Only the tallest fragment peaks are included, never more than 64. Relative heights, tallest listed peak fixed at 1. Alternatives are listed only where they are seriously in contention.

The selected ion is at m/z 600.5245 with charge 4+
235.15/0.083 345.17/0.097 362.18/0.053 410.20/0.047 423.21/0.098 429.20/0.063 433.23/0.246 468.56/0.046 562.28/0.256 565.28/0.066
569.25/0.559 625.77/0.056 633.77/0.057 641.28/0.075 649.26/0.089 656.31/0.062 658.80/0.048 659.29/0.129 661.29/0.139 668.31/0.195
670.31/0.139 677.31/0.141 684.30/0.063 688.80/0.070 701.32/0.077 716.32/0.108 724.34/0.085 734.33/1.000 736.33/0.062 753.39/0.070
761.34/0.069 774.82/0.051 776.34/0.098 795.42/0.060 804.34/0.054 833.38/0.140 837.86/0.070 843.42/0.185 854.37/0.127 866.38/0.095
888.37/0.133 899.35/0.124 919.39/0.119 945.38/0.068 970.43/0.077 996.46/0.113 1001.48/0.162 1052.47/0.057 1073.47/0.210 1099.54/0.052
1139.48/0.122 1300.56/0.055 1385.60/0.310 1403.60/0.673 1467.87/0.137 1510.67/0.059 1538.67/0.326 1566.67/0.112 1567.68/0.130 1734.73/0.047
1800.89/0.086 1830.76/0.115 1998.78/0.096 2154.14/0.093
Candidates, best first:
1. HQGVM[Oxidation]VGM[Dioxidation]GQKDSYVGDEAQSK	0.85
Calculated mass: 2398.0529 Da
Mass error: +6.6 ppm
Matched intensity: 60%
Identified fragments: y4 at 433.23; y5 at 562.28; b5 at 569.25; b12^2+ at 658.80; y6-18 at 659.29; b6 at 668.31; y6 at 677.31; y7-18 at 716.32; y7 at 734.33; b14-18^2+ at 774.82; y8 at 833.38; y15^2+ at 837.86; y16^2+ at 866.38; b8 at 888.37; b17^2+ at 919.39; b9 at 945.38; y9 at 996.46; b10 at 1073.47; b13-18 at 1385.60; b13 at 1403.60; a14 at 1538.67; b14 at 1566.67; b14 iso1 at 1567.68

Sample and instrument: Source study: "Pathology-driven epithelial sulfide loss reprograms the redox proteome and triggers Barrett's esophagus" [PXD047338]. Sampled organism(s): Homo sapiens. Sample conditions: material: esophageal biopsy. Proteins were cut into peptides with trypsin. Data acquired on timsTOF Pro 2.